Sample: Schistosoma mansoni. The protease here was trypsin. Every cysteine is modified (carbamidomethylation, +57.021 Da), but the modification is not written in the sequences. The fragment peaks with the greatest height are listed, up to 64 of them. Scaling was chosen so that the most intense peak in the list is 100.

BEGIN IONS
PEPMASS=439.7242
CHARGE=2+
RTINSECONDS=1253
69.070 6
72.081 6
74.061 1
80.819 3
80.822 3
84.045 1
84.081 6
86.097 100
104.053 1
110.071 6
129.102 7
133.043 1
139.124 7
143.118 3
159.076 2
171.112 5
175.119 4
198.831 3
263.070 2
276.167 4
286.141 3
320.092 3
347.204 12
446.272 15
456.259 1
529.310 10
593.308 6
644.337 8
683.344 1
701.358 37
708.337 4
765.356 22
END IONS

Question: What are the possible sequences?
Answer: IGDM(ox)VATR
Probability: 0.99

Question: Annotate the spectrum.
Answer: immonium V 72.08; immonium T 74.06; immonium L/I 86.10; immonium M 104.05; a2 143.12; b2 171.11; y1 175.12; int. DM(ox) 263.07; y2 276.17; b3 286.14; int. GDM(ox) 320.09; y3 347.20; y4 446.27; y5-CH4SO 529.31; y5 593.31; y6-CH4SO 644.34; y7-CH4SO 701.36; y6 708.34; y7 765.36